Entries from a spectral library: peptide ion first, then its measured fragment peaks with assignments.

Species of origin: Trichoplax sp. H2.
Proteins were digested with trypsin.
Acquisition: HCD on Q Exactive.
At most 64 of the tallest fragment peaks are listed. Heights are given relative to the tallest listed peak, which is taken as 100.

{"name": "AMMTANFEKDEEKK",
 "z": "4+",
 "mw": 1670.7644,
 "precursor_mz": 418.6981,
 "mass": [117.4085,120.0808,127.0777,127.0865,129.1022,130.0859,136.0755,141.0654,141.1018,142.0679,145.0969,147.1043,147.1128,149.0231,155.0817,155.1175,158.0917,160.0788,169.1333,173.0924,173.1282,175.0899,175.1189,183.1138,186.0878,187.0892,187.1444,197.1283,197.2737,200.1395,201.1216,203.0837,205.0990,232.1399,233.0950,233.1650,235.0930,240.1337,258.1436,261.9729,275.2071,288.2037,385.5561,387.2260,402.2112,409.1436,409.2166,409.7164,422.2403,576.2761,577.2603,583.7881,610.3183,619.3109,630.3171,637.2949,648.3205,661.3180,669.8290,722.3571,776.4182],
 "abundance": [3,34,4,100,59,16,6,4,4,4,16,2,34,26,3,3,4,24,7,5,20,34,43,3,3,5,3,12,2,6,4,11,5,4,4,11,4,5,3,4,6,4,4,3,3,5,3,14,3,6,3,14,11,14,4,20,4,3,17,3,5],
 "assignment": ["","Imm-F","","","y1-H2O","y1-NH3","","","","","","","y1","","","","","","","","","a2","","","","","","","","","","b2","","","","","","","y4-H2O 2+","","y2","","","y3-NH3","","","","","","","","y9 2+","","y10 2+","y5-H2O","","y5","y11-NH3 2+","y11 2+","","y6"]}
Probability correct: 99%

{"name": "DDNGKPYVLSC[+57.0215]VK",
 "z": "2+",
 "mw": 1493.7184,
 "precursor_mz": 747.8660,
 "mass": [120.0807,129.1022,130.0863,133.0432,136.0757,147.1126,165.1022,171.1492,173.1285,175.1188,185.0910,186.1232,201.1230,203.1023,213.0853,229.1179,231.0964,244.0919,246.1812,249.1589,250.1278,274.1872,277.1215,277.1538,282.1555,283.1403,297.1587,310.1764,360.1938,402.1248,406.2151,408.1504,425.1713,450.1792,475.0286,493.2432,495.1808,513.1923,518.3083,519.3111,534.2441,584.2084,606.3203,612.2594,612.7609,632.8347,633.7474,648.2771,649.2692,675.3604,690.3450,705.3883,716.3389,739.3536,764.2960,831.4451,924.3204,932.4998,965.5116,995.3596,1033.5471,1134.5775,1149.3970,1167.4099],
 "abundance": [14,61,7,3,11,20,5,4,10,15,3,20,60,17,4,60,23,4,5,3,4,14,3,4,3,20,3,4,3,19,4,6,4,3,3,11,10,17,13,28,16,5,6,3,6,17,6,4,6,3,4,6,4,5,15,4,6,4,100,7,4,4,4,38],
 "assignment": ["","y1-H2O","y1-NH3","Imm-C(cam)","Imm-Y","y1","","","","","","","","","","","","","y2","","","","","","","","","","internal PYV","b4","y3","","","","","y4","","b5-NH3","","","","","y5","","","y11 2+","","","","","y12 2+","y6","","precursor-NH3 2+","","","","","y8","","","","",""]}
Probability correct: 99%

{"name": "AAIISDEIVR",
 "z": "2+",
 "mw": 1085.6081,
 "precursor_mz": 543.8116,
 "mass": [84.0448,84.0812,86.0968,87.0557,88.0398,96.7586,101.0712,102.0553,110.0715,115.0869,120.0807,129.1021,130.0650,130.0863,132.0807,136.0755,143.0815,147.1130,156.0766,157.1336,158.0921,159.0916,169.1336,172.0716,173.1282,175.1188,185.1656,187.0865,197.1280,199.1802,200.1397,201.1233,211.1436,213.0860,213.1589,215.1382,234.1437,242.1497,243.1330,244.1649,256.1655,269.1397,270.1222,287.0980,287.1493,290.1446,297.1333,298.1168,403.2291,435.2377,516.3123,532.2706,535.2730,601.3423,615.3196,631.3373,642.3176,643.3024,660.3300,718.3700,747.3197,773.4128,831.4542,944.5230],
 "abundance": [8,8,100,3,3,4,6,4,6,5,11,13,4,4,2,11,5,5,1,1,1,9,2,4,2,20,1,1,4,8,1,8,5,2,1,2,1,4,1,1,11,8,4,2,5,3,6,2,6,1,4,6,16,1,1,4,1,5,9,18,3,11,12,2],
 "assignment": ["Imm-E-H2O","","Imm-L/I","","Imm-D","","","Imm-E","","a2","","","","","","","b2","","","","y1-NH3","","","","internal IS-CO","y1","internal IV-CO","","","","","internal IS","","","internal IV","internal EI-CO","","","internal EI","","b3","","","","","","","","","","y4","","","","","y5","","","","y6","","","y7","y8"]}
Probability correct: 99%

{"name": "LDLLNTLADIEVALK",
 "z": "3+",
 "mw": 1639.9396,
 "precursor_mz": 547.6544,
 "mass": [120.0801,129.1014,133.0850,147.1122,157.1326,176.9237,177.1108,187.0712,187.1431,198.0870,199.1793,201.1223,216.0969,228.1338,229.1170,240.2380,300.1552,331.2322,342.2006,358.1599,369.7160,413.2397,430.2994,528.2627,529.7448,557.2821,559.3379,652.3610,653.3471,670.3668,672.4260,787.4512,788.4643,858.4885,949.3270,1076.1564],
 "abundance": [17,25,67,16,11,10,15,13,11,11,11,70,17,16,51,9,10,57,64,13,12,15,44,19,12,13,21,22,17,19,55,69,14,100,12,13],
 "assignment": ["","y1-H2O","","y1","","","","internal AD","","internal NT-H2O","","a2","internal NT","internal LN","b2","","internal LAD","y3","b3","internal DIE","","internal LADI","y4","","","","y5","b6-H2O","b6-NH3","b6","y6","y7","","y8","",""]}
Probability correct: 99%